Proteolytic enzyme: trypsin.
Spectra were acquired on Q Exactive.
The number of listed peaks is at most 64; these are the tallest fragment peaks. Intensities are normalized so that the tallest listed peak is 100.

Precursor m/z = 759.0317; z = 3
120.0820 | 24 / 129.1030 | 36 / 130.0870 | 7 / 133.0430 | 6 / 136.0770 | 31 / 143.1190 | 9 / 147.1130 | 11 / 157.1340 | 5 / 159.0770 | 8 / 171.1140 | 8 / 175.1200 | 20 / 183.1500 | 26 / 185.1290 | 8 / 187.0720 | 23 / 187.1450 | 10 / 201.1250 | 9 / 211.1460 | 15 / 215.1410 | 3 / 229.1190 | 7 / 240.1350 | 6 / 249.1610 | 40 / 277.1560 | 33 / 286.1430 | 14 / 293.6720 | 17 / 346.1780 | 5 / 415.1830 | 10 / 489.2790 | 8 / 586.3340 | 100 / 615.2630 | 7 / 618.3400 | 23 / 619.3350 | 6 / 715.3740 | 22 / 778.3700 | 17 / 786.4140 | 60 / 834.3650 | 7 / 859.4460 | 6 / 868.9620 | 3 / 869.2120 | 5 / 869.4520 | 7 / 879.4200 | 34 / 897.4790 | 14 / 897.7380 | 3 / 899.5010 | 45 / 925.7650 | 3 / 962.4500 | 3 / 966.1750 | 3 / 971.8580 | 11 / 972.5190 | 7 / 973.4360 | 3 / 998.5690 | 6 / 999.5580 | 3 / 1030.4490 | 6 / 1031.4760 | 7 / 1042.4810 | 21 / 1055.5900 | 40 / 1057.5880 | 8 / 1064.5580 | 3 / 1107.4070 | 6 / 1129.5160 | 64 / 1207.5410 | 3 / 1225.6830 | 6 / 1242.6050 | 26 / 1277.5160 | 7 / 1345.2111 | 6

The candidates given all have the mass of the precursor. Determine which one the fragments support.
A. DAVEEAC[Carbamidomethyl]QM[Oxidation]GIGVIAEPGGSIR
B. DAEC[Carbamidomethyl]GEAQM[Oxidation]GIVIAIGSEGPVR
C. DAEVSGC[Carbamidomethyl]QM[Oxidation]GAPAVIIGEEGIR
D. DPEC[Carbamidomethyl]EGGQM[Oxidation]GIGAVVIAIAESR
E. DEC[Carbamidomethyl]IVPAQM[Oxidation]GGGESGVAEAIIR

DAVEEAC[Carbamidomethyl]QM[Oxidation]GIGVIAEPGGSIR, option A.

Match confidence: firm
Fragment assignments: 133.0430 (imm C(cam)), 159.0770 (a2), 175.1200 (y1), 187.0720 (b2), 286.1430 (b3), 293.6720 (y6++), 415.1830 (b4), 489.2790 (y5), 586.3340 (y6), 615.2630 (b6), 715.3740 (y7), 786.4140 (y8), 899.5010 (y9), 998.5690 (y10), 1055.5900 (y11), 1107.4070 (b10), 1225.6830 (y13), 1277.5160 (b12)